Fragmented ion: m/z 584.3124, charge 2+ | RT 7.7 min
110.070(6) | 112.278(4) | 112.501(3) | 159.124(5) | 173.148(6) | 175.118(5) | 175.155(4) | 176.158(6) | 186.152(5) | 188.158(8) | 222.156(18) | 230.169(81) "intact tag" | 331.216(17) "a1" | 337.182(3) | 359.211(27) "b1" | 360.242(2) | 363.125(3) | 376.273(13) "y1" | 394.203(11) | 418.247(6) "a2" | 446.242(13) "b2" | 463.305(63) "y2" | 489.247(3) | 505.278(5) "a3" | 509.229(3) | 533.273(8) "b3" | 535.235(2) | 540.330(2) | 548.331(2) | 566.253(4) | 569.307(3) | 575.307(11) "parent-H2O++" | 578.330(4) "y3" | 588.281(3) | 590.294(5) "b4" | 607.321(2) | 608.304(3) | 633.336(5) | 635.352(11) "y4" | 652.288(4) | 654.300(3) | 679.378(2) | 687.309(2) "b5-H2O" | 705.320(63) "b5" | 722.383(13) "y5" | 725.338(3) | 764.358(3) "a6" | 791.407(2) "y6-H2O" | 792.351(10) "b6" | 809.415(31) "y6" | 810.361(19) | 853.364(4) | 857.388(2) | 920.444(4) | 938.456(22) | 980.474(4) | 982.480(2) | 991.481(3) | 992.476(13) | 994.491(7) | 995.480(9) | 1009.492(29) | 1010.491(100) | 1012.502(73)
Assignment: [TMT6plex]-ESSGDSK[TMT6plex]
Probability: 99%
Modifications: a TMT 6/10/11-plex tag on the N-terminus and a TMT 6/10/11-plex tag on K7 | Intensity explained: 48% | Bonds covered: 6 of 6 | Measured neutral mass: 1166.610 Da

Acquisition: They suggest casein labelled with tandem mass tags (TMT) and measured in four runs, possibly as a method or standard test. The digest was prepared with trypsin. Acquired with HCD fragmentation.